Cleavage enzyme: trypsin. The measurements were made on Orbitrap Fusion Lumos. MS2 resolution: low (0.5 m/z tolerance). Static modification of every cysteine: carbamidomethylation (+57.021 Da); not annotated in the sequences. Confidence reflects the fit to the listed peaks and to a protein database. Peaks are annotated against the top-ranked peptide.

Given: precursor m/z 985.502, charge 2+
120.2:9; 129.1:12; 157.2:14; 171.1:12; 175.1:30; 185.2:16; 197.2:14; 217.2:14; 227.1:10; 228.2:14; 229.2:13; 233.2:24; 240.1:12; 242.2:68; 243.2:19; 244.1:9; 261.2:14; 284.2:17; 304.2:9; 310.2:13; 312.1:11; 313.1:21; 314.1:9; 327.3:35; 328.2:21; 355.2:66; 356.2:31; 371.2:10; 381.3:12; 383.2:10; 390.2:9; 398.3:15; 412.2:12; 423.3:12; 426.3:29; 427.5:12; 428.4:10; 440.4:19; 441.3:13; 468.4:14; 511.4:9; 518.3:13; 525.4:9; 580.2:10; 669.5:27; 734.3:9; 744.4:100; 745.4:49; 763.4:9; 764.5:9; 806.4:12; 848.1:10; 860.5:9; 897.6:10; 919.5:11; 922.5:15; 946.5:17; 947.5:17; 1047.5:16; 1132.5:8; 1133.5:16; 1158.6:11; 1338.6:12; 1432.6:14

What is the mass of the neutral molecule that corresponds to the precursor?
Computed: 1968.989 Da. Method: (m/z − 1.00728) × 2.

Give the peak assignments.
157.2  y1-H2O
171.1  b2
175.1  y1
242.2  b3
304.2  y2
327.3  a4
355.2  b4
440.4  a5
468.4  b5
511.4  a6
518.3  y4
744.4  y6
745.4  y6 isotope
946.5  y8
1132.5  y9

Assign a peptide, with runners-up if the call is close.
1) LGALIAGNQWSDPETIER (99%)

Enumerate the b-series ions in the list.
b2, b3, b4 and b5.

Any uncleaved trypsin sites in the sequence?
Zero missed sites.